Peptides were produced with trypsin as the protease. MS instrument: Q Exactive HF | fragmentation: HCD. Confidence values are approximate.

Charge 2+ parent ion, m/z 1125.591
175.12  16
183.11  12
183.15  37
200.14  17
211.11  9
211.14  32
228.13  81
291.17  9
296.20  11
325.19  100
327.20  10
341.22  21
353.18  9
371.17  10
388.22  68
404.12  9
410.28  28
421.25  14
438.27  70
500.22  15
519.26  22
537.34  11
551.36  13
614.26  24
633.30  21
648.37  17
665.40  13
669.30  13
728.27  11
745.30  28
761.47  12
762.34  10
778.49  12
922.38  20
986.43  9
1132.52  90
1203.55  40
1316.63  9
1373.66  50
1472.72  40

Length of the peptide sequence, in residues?
21 residues in total.

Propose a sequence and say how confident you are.
LNLPINIVGLAPLC[Carbamidomethyl]ENMPSGK
Estimated confidence: 0.99

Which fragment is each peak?
int. NLP 325.19; y10 1132.52; b2 228.13; b4 438.27; y4 388.22; y13 1373.66; y11 1203.55; y14 1472.72; int. LP-CO 183.15; int. LP 211.14; int. PLC[Carbamidomethyl]ENM 745.30; a4 410.28; int. PLC[Carbamidomethyl]EN 614.26; y5 519.26; y6 633.30; b3 341.22; y8 922.38; b6-NH3 648.37; a2 200.14; int. PLC[Carbamidomethyl]E 500.22; b4-NH3 421.25; b6 665.40; b5 551.36; b7 778.49; int. NIV 327.20; int. PLC[Carbamidomethyl] 371.17; y7 762.34; y3 291.17; b2-NH3 211.11; int. C[Carbamidomethyl]EN 404.12; y12 1316.63

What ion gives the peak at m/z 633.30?
The peak at m/z 633.30 is assigned to y6, which represents the last 6 residues (NMPSGK), charge 1+.

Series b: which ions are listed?
b2, b3, b4, b5, b6 and b7.